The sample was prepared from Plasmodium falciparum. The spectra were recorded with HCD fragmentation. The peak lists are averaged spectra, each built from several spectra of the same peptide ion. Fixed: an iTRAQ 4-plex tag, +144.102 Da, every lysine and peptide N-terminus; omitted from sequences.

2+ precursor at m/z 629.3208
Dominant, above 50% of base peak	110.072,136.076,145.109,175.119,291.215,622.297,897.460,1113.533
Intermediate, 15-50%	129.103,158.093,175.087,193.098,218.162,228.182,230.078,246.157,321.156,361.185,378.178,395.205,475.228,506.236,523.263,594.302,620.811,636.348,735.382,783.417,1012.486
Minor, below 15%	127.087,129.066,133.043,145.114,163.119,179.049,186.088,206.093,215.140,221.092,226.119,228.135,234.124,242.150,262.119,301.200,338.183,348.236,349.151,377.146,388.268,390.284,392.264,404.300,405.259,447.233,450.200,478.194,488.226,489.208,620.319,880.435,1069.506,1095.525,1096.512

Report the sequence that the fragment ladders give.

The neutral mass of the precursor (m/z 629.3208, 2+) is 1256.627 Da.

Reading the y ions from the C-terminus, with water plus a proton (19.018) as the start:
y1 175.119: +156.101 = R
y2 338.183: +163.064 = Y
y3 395.205: +57.022 = G
y4 523.263: +128.058 = Q
y5 636.348: +113.085 = L/I
y6 783.417: +147.069 = F
y7 897.460: +114.043 = N
y8 1012.486: +115.026 = D
Final y -> MH+: 245.15 = T with the terminal +144.10

Stepping through the b ions from the N-terminus, beginning from a proton (1.007):
b1 246.157: +245.150 = T with the terminal +144.10
b2 361.185: +115.028 = D
b3 475.228: +114.043 = N
b4 622.297: +147.069 = F
b5 735.382: +113.085 = L/I

TDNFIQGYR is the matched peptide, and its calculated mass is 1256.627 Da. The masses do not tell L from I, so that choice is not read from the ladders.

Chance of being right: 99%
Fragment ions: [(136.08, "immonium Y"), (145.11, "whole tag"), (158.09, "y1-17"), (175.12, "y1"), (186.09, "int. QG"), (193.10, "int. GY-28"), (218.16, "a1"), (221.09, "int. GY"), (230.08, "int. DN"), (234.12, "int. NF-28"), (242.15, "int. IQ"), (246.16, "b1"), (262.12, "int. NF"), (321.16, "y2-17"), (338.18, "y2"), (349.15, "int. QGY"), (361.19, "b2"), (377.15, "int. DNF"), (378.18, "y3-17"), (395.21, "y3"), (447.23, "a3"), (475.23, "b3"), (506.24, "y4-17"), (523.26, "y4"), (594.30, "a4"), (620.32, "parent-18^2"), (620.81, "parent-17^2"), (622.30, "b4"), (636.35, "y5"), (735.38, "b5"), (783.42, "y6"), (880.44, "y7-17"), (897.46, "y7"), (1012.49, "y8")]